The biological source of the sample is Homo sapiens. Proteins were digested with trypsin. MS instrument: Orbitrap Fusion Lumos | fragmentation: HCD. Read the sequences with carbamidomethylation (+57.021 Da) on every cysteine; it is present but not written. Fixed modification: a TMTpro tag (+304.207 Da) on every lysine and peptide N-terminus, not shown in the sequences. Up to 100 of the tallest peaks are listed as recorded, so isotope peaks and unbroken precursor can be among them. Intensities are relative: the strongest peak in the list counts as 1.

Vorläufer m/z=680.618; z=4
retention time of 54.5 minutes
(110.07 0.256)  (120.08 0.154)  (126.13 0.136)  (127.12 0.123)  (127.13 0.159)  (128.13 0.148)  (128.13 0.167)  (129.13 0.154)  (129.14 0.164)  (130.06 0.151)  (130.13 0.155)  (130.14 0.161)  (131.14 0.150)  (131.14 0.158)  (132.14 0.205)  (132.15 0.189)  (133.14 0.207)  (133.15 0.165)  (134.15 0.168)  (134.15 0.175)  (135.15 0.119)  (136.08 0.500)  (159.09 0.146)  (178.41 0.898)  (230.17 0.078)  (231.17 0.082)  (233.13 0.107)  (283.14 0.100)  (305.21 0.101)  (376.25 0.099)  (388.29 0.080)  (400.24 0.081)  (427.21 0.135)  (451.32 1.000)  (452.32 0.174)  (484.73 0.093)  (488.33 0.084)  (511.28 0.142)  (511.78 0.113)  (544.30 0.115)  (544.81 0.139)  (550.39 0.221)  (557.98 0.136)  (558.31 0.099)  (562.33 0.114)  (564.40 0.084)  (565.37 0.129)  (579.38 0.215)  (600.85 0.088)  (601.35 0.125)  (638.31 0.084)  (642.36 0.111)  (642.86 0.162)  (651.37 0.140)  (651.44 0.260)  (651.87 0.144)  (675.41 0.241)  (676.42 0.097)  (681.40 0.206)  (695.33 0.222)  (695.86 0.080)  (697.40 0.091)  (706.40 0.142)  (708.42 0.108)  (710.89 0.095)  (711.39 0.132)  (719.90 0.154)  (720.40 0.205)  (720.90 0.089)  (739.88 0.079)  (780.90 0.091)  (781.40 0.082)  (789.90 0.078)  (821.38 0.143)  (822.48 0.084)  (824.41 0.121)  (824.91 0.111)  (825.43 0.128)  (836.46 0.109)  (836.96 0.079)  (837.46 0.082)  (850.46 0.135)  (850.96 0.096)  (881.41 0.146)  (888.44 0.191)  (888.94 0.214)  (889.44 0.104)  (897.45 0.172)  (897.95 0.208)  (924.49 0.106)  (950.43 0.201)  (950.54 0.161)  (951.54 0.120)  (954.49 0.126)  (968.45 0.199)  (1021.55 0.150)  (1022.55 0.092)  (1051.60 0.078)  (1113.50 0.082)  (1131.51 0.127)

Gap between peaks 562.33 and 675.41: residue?
Measured gap 113.08 versus residue mass 113.08: a match to leucine or isoleucine (L/I).

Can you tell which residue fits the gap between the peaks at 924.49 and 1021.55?
That is a gap of 97.06, so it matches proline (P) (residue mass 97.05).

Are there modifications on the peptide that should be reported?
No, none.

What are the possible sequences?
AWLFQHLTHPYPSEEQK (99%)

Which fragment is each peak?
- H immonium, 110.07
- F immonium, 120.08
- tag reporter, 126.13
- tag reporter, 127.12
- tag reporter, 127.13
- tag reporter, 128.13
- tag reporter, 128.13
- tag reporter, 129.13
- tag reporter, 129.14
- tag reporter, 130.13
- tag reporter, 130.14
- tag reporter, 131.14
- tag reporter, 131.14
- tag reporter, 132.14
- tag reporter, 132.15
- tag reporter, 133.14
- tag reporter, 133.15
- tag reporter, 134.15
- tag reporter, 134.15
- tag reporter, 135.15
- Y immonium, 136.08
- W immonium, 159.09
- tag ion, 305.21
- b1, 376.25
- y1, 451.32
- y1 isotope, 452.32
- y6++, 511.28
- y6++ isotope, 511.78
- b6++, 544.30
- b6++ isotope, 544.81
- b2, 562.33
- y2, 579.38
- b7++, 600.85
- b7++ isotope, 601.35
- b8-H2O++, 642.36
- b8-H2O++ isotope, 642.86
- b8++, 651.37
- b8++ isotope, 651.87
- b3, 675.41
- b3 isotope, 676.42
- y3, 708.42
- b9-H2O++, 710.89
- b9-H2O++ isotope, 711.39
- b9++, 719.90
- b9++ isotope, 720.40
- b9++ 2nd isotope, 720.90
- b4, 822.48
- y5, 924.49
- b5, 950.54
- b5 isotope, 951.54
- y6, 1021.55
- y6 isotope, 1022.55

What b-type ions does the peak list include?
b1, b2, b3, b4, b5, b6, b7, b8 and b9.

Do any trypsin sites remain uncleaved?
None present.

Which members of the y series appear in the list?
y1, y2, y3, y5 and y6.